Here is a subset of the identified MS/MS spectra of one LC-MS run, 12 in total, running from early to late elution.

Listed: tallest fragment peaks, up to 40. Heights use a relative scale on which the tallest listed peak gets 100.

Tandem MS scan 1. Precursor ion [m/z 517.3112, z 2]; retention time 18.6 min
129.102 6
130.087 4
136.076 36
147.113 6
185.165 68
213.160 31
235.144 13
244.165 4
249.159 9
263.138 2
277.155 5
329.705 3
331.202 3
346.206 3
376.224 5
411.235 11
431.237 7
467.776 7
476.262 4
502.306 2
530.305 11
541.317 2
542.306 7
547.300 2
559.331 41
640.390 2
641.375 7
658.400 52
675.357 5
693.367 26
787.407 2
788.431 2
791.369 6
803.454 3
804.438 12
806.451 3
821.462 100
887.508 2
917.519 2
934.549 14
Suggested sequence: VLYVGRAQK
Assignment confidence: 0.99
Could also be: none in contention
PTMs: none
Share of listed intensity explained: 85%
Measured neutral mass: 1032.608 Da
Order not fixed by the main ion series: A7-Q8
Peak annotations:
129.102	y1-H2O
130.087	y1-NH3
136.076	imm(Y)
147.113	y1
185.165	a2
213.160	b2
235.144	int. YV-CO
249.159	int. LY-CO
263.138	int. YV
277.155	int. LY
329.705	y6++
346.206	y3
376.224	b3
411.235	y7++
467.776	y8++
476.262	int. YVGR
502.306	y4
542.306	y5-NH3
559.331	y5
641.375	y6-NH3
658.400	y6
804.438	y7-NH3
821.462	y7
887.508	b8
917.519	y8-NH3
934.549	y8

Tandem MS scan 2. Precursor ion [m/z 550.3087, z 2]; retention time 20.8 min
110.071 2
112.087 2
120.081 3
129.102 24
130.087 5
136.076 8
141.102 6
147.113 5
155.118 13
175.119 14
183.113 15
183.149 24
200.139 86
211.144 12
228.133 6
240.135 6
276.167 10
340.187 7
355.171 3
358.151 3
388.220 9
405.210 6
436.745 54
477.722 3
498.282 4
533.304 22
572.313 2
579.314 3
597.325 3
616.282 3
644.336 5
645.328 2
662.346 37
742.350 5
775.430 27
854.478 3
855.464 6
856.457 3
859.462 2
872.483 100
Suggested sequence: NIPLEKETR
Assignment confidence: 0.99
Could also be: none in contention
PTMs: none
Share of listed intensity explained: 78%
Measured neutral mass: 1098.603 Da
Order not fixed by the main ion series: N1-I2
Peak annotations:
112.087	imm(R-NH3)
175.119	y1
183.149	int. IP-CO
200.139	a2
211.144	int. IP
228.133	b2
276.167	y2
340.187	int. PLE
388.220	y6++
405.210	y3
436.745	y7++
533.304	y4
597.325	int. PLEKE
644.336	y5-H2O
662.346	y5
775.430	y6
854.478	y7-H2O
855.464	y7-NH3
872.483	y7

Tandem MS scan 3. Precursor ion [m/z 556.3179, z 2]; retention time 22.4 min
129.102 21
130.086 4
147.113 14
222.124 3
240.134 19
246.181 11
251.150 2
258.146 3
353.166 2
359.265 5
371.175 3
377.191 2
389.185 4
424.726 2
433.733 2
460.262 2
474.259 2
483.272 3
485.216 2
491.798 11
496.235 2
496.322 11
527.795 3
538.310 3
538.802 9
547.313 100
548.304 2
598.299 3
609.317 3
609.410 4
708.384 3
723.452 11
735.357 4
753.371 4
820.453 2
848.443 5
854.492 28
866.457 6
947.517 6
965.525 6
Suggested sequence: EKMNIHIVK
Assignment confidence: 0.99
Could also be: none in contention
PTMs: none
Share of listed intensity explained: 90%
Measured neutral mass: 1110.621 Da
Order not fixed by the main ion series: none
Peak annotations:
129.102	y1-H2O
130.086	y1-NH3
147.113	y1
240.134	b2-H2O
246.181	y2
251.150	int. IH
258.146	b2
359.265	y3
371.175	b3-H2O
377.191	b6++
389.185	b3
424.726	b7-H2O++
433.733	b7++
474.259	b8-H2O++
485.216	b4-H2O
491.798	y8++
496.235	int. MNIH
496.322	y4
547.313	precursor-H2O++
598.299	b5-H2O
609.410	y5
723.452	y6
735.357	b6-H2O
753.371	b6
848.443	b7-H2O
854.492	y7
866.457	b7
947.517	b8-H2O
965.525	b8

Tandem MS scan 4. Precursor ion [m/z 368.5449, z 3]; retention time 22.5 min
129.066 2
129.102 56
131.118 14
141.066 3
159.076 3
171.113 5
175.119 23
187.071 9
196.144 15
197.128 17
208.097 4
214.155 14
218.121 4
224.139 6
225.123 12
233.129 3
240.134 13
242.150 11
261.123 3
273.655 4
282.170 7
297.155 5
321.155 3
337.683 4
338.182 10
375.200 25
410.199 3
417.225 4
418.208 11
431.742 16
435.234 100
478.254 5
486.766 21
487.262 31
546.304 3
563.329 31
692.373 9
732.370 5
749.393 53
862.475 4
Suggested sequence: IQLGEKPYR
Assignment confidence: 0.99
Could also be: none in contention
PTMs: none
Share of listed intensity explained: 76%
Measured neutral mass: 1102.613 Da
Order not fixed by the main ion series: I1-Q2
Peak annotations:
159.076	int. GE-CO
171.113	int. LG
175.119	y1
187.071	int. GE
214.155	a2
218.121	y3++
224.139	b2-H2O
225.123	b2-NH3
233.129	int. PY-CO
242.150	b2
261.123	int. PY
273.655	y4-NH3++
282.170	y4++
321.155	y2-NH3
337.683	y5-H2O++
338.182	y2
375.200	y6++
417.225	y3-H2O
418.208	y3-NH3
431.742	y7++
435.234	y3
486.766	y8-H2O++
487.262	y8-NH3++
546.304	y4-NH3
563.329	y4
692.373	y5
732.370	y6-NH3
749.393	y6
862.475	y7

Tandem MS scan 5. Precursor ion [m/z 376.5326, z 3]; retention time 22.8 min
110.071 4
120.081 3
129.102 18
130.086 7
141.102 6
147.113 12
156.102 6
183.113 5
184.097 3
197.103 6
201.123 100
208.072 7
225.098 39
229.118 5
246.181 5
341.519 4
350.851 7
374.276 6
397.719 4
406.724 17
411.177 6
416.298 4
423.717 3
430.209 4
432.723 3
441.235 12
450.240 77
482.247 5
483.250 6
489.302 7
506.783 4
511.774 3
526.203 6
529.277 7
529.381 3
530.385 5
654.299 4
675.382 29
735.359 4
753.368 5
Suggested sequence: DISHWDKVK
Assignment confidence: 0.99
Could also be: none in contention
PTMs: none
Share of listed intensity explained: 82%
Measured neutral mass: 1126.576 Da
Order not fixed by the main ion series: none
Peak annotations:
110.071	imm(H)
129.102	y1-H2O
130.086	y1-NH3
147.113	y1
197.103	int. SH-CO
201.123	a2
225.098	int. SH
229.118	b2
246.181	y2
374.276	y3
397.719	y6-H2O++
406.724	y6++
411.177	int. SHW
430.209	int. WDK
441.235	y7-H2O++
450.240	y7++
489.302	y4
506.783	y8++
526.203	int. SHWD
529.277	int. WDKV
675.382	y5

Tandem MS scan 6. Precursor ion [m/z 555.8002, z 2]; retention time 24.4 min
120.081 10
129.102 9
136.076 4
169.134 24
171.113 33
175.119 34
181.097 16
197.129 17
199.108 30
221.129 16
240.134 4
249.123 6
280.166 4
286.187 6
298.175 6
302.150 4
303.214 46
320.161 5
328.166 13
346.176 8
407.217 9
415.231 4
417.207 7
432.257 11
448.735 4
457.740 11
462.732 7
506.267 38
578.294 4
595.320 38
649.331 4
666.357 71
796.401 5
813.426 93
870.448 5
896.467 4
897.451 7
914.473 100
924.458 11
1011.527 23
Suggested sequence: VPTFAYEKR
Assignment confidence: 0.99
Could also be: none in contention
PTMs: none
Share of listed intensity explained: 94%
Measured neutral mass: 1109.586 Da
Order not fixed by the main ion series: none
Peak annotations:
120.081	imm(F)
136.076	imm(Y)
169.134	a2
171.113	int. PT-CO
175.119	y1
181.097	int. PT-H2O
197.129	b2
199.108	int. PT
221.129	int. TF-CO
249.123	int. TF
280.166	b3-H2O
286.187	y2-NH3
298.175	b3
302.150	int. TFA-H2O
303.214	y2
320.161	int. TFA
328.166	int. PTF-H2O
346.176	int. PTF
407.217	y6++
415.231	y3-NH3
432.257	y3
448.735	y7-H2O++
457.740	y7++
506.267	y8++
578.294	y4-NH3
595.320	y4
649.331	y5-NH3
666.357	y5
796.401	y6-NH3
813.426	y6
896.467	y7-H2O
897.451	y7-NH3
914.473	y7
1011.527	y8

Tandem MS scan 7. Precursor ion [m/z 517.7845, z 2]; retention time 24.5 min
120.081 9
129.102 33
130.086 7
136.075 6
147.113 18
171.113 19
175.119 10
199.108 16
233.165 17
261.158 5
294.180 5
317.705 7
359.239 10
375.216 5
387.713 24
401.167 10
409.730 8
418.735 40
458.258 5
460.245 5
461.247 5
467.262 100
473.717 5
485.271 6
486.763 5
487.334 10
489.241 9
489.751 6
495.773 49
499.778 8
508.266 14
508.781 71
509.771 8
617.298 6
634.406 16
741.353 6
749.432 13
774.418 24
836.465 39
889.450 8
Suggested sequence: TPSDFKALR
Assignment confidence: 0.99
Could also be: none in contention
PTMs: none
Share of listed intensity explained: 58%
Measured neutral mass: 1033.554 Da
Order not fixed by the main ion series: A7-L8
Peak annotations:
120.081	imm(F)
171.113	a2
175.119	y1
199.108	b2
317.705	y5++
359.239	y3
375.216	y6++
401.167	b4
409.730	y7-H2O++
418.735	y7++
458.258	y8-H2O++
467.262	y8++
487.334	y4
508.781	precursor-H2O++
634.406	y5
749.432	y6
836.465	y7

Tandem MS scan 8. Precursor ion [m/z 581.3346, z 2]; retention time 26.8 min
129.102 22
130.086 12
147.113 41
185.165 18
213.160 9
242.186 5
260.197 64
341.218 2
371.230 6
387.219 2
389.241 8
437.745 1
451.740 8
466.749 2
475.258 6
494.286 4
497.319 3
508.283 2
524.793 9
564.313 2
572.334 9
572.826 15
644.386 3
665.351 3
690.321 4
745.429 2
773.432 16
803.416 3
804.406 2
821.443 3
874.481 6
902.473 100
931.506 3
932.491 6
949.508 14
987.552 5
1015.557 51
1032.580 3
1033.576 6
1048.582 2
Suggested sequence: LVQRFEELK
Assignment confidence: 0.99
Could also be: none in contention
PTMs: none
Share of listed intensity explained: 93%
Measured neutral mass: 1160.655 Da
Order not fixed by the main ion series: none
Peak annotations:
129.102	y1-H2O
130.086	y1-NH3
147.113	y1
185.165	a2
213.160	b2
242.186	y2-H2O
260.197	y2
341.218	b3
371.230	y3-H2O
387.219	b6++
389.241	y3
451.740	b7++
466.749	y7-NH3++
475.258	y7++
497.319	b4
508.283	b8++
524.793	y8++
572.334	precursor-H2O++
572.826	precursor-NH3++
644.386	b5
665.351	y5
773.432	b6
874.481	a7
902.473	b7
931.506	y7-H2O
932.491	y7-NH3
949.508	y7
1015.557	b8
1048.582	y8

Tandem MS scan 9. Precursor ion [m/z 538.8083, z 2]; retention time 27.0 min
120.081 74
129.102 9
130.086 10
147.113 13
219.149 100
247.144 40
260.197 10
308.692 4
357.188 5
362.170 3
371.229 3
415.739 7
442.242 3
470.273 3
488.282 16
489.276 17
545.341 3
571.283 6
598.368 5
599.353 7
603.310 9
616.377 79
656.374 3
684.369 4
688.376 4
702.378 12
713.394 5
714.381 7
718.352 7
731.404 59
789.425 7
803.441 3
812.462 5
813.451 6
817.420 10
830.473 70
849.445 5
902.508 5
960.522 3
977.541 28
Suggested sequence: VFVDAREIK
Assignment confidence: 0.99
Could also be: none in contention
PTMs: none
Share of listed intensity explained: 90%
Measured neutral mass: 1075.602 Da
Order not fixed by the main ion series: none
Peak annotations:
120.081	imm(F)
129.102	y1-H2O
130.086	y1-NH3
147.113	y1
219.149	a2
247.144	b2
260.197	y2
308.692	y5++
357.188	int. ARE
362.170	int. FVD
371.229	y3-H2O
415.739	y7++
442.242	int. VDAR
470.273	int. AREI
489.276	y8++
545.341	y4
598.368	y5-H2O
599.353	y5-NH3
616.377	y5
688.376	b6
713.394	y6-H2O
714.381	y6-NH3
731.404	y6
789.425	a7
812.462	y7-H2O
813.451	y7-NH3
817.420	b7
830.473	y7
960.522	y8-NH3
977.541	y8

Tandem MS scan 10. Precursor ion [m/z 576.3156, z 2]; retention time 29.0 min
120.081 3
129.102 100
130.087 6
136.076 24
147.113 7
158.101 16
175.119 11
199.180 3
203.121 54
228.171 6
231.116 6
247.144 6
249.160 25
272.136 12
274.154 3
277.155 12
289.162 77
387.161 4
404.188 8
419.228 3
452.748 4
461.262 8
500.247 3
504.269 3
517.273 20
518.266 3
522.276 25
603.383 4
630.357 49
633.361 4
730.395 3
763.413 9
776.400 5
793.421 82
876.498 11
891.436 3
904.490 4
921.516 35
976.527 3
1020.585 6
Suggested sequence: MVKYLLDNR
Assignment confidence: 0.99
Could also be: none in contention
PTMs: none
Share of listed intensity explained: 72%
Measured neutral mass: 1150.617 Da
Order not fixed by the main ion series: none
Peak annotations:
136.076	imm(Y)
175.119	y1
203.121	a2
228.171	int. VK
231.116	b2
249.160	int. YL-CO
272.136	y2-NH3
277.155	int. YL
289.162	y2
387.161	y3-NH3
404.188	y3
452.748	y7-NH3++
461.262	y7++
500.247	y4-NH3
504.269	b4-H2O
517.273	y4
522.276	b4
630.357	y5
776.400	y6-NH3
793.421	y6
904.490	y7-NH3
921.516	y7
1020.585	y8

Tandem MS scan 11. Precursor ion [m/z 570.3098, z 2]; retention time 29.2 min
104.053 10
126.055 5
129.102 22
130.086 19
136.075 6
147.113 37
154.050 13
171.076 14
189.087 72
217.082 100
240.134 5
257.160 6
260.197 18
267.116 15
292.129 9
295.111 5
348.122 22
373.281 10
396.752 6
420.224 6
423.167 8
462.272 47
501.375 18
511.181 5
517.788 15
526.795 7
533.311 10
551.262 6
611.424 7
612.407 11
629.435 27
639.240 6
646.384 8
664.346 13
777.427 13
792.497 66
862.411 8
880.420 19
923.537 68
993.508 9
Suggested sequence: SEMYQKLLK
Assignment confidence: 0.99
Could also be: none in contention
PTMs: none
Share of listed intensity explained: 90%
Measured neutral mass: 1138.605 Da
Order not fixed by the main ion series: none
Peak annotations:
104.053	imm(M)
129.102	y1-H2O
130.086	y1-NH3
136.075	imm(Y)
147.113	y1
189.087	a2
217.082	b2
257.160	int. QK
260.197	y2
267.116	int. MY-CO
292.129	int. YQ
295.111	int. MY
348.122	b3
373.281	y3
396.752	y6++
420.224	int. YQK
423.167	int. MYQ
462.272	y7++
501.375	y4
511.181	b4
517.788	y8-H2O++
526.795	y8++
533.311	int. YQKL
551.262	int. MYQK
612.407	y5-NH3
629.435	y5
639.240	b5
792.497	y6
862.411	b7-H2O
880.420	b7
923.537	y7
993.508	b8

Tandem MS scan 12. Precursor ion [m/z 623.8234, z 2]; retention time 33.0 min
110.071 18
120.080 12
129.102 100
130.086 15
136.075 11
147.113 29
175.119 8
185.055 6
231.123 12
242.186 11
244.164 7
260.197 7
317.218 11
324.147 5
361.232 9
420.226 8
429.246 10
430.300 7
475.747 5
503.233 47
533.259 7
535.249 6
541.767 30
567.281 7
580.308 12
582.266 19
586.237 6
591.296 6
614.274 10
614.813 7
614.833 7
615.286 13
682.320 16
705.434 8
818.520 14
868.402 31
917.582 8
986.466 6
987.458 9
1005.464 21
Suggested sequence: LKHWFDC[+57.0215]LK
Assignment confidence: 0.99
Could also be: none in contention
PTMs: carbamidomethylation on C7
Share of listed intensity explained: 68%
Measured neutral mass: 1245.632 Da
Order not fixed by the main ion series: none
Peak annotations:
110.071	imm(H)
120.080	imm(F)
129.102	y1-H2O
130.086	y1-NH3
147.113	y1
242.186	b2
260.197	y2
324.147	int. HW
361.232	b3-H2O
420.226	y3
503.233	y7++
535.249	y4
541.767	b8-H2O++
567.281	y8++
586.237	int. HWFD
614.813	precursor-H2O++
682.320	y5
868.402	y6
987.458	b7
1005.464	y7

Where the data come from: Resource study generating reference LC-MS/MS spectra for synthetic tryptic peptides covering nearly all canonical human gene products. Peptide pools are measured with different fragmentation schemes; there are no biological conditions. The sample: run type: standard. Fragmentation used: HCD. Source: synthetic peptides.